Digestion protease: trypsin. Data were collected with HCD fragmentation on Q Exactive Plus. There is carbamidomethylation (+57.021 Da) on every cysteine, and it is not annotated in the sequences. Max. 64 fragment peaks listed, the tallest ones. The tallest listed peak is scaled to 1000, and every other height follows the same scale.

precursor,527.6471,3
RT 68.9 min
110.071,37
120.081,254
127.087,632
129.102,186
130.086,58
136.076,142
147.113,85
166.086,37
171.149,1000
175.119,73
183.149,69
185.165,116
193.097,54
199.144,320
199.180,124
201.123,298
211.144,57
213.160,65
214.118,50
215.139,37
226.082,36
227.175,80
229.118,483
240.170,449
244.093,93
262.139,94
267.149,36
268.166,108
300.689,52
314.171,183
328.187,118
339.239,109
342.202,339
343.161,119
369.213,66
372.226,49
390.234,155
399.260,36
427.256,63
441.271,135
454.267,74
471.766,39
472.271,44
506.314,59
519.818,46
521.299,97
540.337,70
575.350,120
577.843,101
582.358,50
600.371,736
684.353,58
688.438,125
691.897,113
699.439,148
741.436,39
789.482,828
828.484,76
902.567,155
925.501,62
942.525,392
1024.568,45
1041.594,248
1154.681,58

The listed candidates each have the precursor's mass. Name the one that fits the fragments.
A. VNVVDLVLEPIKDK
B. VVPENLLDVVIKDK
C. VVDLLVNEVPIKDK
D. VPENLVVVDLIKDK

Candidate C: VVDLLVNEVPIKDK.

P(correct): 99%
Peaks accounted for:
mz,ion
129.102,y1-H2O
130.086,y1-NH3
147.113,y1
171.149,a2
183.149,int. PI-CO
185.165,int. LV-CO
199.144,b2
199.180,int. LL-CO
201.123,int. DL-CO
211.144,int. PI
213.160,int. LV
214.118,int. VN
226.082,int. NE-H2O
227.175,int. LL
229.118,int. DL
244.093,int. NE
262.139,y2
300.689,y5 2+
314.171,b3
328.187,int. VDL
339.239,int. PIK
342.202,int. DLL
343.161,int. VNE
372.226,y3-H2O
390.234,y3
399.260,a4
427.256,b4
441.271,int. VDLL
454.267,int. PIKD
471.766,y8 2+
472.271,y8 2+ M+1
521.299,y9 2+
540.337,b5
577.843,y10 2+
582.358,y5-H2O
600.371,y5
691.897,y12 2+
699.439,y6
741.436,y13 2+
828.484,y7
925.501,y8-NH3
942.525,y8
1024.568,y9-NH3
1041.594,y9
1154.681,y10